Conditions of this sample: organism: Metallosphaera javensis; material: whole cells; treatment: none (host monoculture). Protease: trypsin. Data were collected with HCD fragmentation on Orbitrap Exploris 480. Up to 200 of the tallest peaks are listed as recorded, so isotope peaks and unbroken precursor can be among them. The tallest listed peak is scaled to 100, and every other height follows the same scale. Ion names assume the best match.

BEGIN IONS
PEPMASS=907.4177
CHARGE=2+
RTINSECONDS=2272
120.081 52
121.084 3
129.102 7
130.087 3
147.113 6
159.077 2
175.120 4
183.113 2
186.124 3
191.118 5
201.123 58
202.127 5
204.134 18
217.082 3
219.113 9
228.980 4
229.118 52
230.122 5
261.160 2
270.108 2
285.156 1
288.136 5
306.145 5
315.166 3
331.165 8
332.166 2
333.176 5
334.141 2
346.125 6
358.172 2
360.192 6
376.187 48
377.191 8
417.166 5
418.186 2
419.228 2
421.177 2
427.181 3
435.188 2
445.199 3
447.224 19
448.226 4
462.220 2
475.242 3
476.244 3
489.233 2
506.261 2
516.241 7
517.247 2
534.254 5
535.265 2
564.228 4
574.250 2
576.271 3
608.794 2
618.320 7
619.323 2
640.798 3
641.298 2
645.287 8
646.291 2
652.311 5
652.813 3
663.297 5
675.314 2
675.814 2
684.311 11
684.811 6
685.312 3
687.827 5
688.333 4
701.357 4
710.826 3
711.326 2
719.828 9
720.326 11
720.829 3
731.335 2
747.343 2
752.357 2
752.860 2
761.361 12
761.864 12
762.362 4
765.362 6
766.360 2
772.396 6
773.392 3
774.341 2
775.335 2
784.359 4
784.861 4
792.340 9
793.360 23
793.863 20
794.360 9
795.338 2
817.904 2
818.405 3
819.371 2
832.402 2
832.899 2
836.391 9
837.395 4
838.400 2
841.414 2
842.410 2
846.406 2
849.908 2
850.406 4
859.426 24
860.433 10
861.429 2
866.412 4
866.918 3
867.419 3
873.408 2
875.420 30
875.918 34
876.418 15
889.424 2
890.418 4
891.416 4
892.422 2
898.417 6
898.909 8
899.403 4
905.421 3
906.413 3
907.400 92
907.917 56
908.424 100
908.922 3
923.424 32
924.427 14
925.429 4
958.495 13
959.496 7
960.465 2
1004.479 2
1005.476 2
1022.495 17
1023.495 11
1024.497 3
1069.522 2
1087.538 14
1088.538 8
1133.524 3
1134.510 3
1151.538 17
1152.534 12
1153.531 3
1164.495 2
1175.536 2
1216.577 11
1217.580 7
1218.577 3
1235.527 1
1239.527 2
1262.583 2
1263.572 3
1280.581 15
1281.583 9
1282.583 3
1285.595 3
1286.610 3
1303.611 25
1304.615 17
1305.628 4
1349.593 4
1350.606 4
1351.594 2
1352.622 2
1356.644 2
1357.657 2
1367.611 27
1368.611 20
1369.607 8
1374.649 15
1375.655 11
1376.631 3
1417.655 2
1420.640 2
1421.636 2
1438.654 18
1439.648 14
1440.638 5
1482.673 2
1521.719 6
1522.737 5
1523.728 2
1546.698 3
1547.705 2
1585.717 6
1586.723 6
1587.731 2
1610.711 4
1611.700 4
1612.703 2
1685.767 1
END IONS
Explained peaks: none
Best match: unassigned
Precursor neutral mass: 1812.821 Da